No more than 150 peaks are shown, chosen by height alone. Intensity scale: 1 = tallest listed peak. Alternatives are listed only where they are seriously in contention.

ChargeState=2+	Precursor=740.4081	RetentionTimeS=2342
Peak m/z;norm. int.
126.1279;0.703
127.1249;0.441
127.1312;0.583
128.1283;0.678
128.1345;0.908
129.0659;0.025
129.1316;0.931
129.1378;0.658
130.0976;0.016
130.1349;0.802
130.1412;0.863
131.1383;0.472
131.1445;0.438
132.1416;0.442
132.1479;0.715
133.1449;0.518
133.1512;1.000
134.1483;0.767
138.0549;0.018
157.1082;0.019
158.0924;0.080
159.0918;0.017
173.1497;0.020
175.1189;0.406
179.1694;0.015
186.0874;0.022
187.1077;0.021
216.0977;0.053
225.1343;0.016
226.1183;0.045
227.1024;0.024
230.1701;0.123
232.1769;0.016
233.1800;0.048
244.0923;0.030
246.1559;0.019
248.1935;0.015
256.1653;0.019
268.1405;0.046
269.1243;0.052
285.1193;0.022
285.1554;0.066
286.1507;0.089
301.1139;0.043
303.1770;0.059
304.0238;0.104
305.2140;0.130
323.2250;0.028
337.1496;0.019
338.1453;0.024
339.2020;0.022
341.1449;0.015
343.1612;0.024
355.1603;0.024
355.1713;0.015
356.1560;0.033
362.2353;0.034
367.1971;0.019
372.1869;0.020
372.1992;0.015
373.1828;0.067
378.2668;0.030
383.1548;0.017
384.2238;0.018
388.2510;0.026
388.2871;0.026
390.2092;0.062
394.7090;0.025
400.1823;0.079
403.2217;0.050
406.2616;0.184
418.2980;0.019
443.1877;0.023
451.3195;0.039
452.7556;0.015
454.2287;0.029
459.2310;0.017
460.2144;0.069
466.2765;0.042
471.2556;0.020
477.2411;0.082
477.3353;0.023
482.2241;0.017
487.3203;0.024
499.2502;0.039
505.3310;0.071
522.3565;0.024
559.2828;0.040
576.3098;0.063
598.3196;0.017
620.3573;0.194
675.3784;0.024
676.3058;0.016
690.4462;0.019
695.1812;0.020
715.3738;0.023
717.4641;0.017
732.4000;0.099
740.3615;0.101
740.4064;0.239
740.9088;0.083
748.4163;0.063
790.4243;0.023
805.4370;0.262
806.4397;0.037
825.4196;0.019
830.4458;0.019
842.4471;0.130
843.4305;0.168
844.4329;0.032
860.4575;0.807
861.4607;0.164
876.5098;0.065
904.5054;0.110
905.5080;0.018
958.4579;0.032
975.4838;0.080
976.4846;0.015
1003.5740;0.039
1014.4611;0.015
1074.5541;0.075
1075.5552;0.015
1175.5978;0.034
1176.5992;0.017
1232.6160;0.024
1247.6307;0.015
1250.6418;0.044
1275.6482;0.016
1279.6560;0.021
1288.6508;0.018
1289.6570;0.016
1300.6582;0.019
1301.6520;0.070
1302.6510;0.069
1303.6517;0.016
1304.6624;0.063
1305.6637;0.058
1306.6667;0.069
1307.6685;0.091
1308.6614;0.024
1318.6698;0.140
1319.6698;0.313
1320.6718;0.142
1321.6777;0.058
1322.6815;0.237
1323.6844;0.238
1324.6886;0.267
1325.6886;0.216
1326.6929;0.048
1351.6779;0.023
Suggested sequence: [TMTpro]-TVDQGVVSSQR
Est. probability: 0.99
Calculated mass: 1478.8014 Da
Order taken from the database: none
Interpreted peaks: 126.1279 [reporter ion] | 127.1249 [reporter ion] | 127.1312 [reporter ion] | 128.1283 [reporter ion] | 128.1345 [reporter ion] | 129.1316 [reporter ion] | 129.1378 [reporter ion] | 130.1349 [reporter ion] | 130.1412 [reporter ion] | 131.1383 [reporter ion] | 131.1445 [reporter ion] | 132.1416 [reporter ion] | 132.1479 [reporter ion] | 133.1449 [reporter ion] | 133.1512 [reporter ion] | 134.1483 [reporter ion] | 157.1082 [y1-H2O] | 158.0924 [y1-NH3] | 175.1189 [y1] | 186.0874 [int(QG)] | 187.1077 [int(VS)] | 216.0977 [int(SQ)] | 244.0923 [int(DQ)] | 256.1653 [int(GVV)] | 285.1554 [int(QGV)] | 286.1507 [y2-NH3] | 301.1139 [int(DQG)] | 303.1770 [y2] | 305.2140 [intact tag] | 343.1612 [int(VDQ)] | 372.1992 [y3-H2O] | 373.1828 [y3-NH3] | 378.2668 [a1] | 384.2238 [int(QGVV)] | 390.2092 [y3] | 400.1823 [int(VDQG)] | 406.2616 [b1] | 459.2310 [y4-H2O] | 460.2144 [y4-NH3] | 477.2411 [y4] | 477.3353 [a2] | 487.3203 [b2-H2O] | 505.3310 [b2] | 559.2828 [y5-NH3] | 576.3098 [y5] | 620.3573 [b3] | 675.3784 [y6] | 715.3738 [y7-NH3] | 732.4000 [y7] | 740.4064 [p(2+)] | 740.9088 [p(2+) iso1] | 748.4163 [b4] | 805.4370 [b5] | 806.4397 [b5 iso1] | 842.4471 [y8-H2O] | 843.4305 [y8-NH3] | 844.4329 [y8-NH3 iso1] | 860.4575 [y8] | 861.4607 [y8 iso1] | 876.5098 [a6] | 904.5054 [b6] | 905.5080 [b6 iso1] | 958.4579 [y9-NH3] | 975.4838 [y9] | 976.4846 [y9 iso1] | 1003.5740 [b7] | 1074.5541 [y10] | 1075.5552 [y10 iso1]

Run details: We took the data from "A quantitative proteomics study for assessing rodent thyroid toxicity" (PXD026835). The specimen is from Rattus norvegicus. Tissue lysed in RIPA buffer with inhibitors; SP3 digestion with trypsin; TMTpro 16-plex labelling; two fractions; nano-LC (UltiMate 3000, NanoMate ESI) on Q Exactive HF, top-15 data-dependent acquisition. Sample details: strain: Wistar (RjHan:WI), male; material: liver; fraction: 2. Enzymatic digestion was performed using trypsin. Fragmentation by HCD; spectra measured on Q Exactive HF.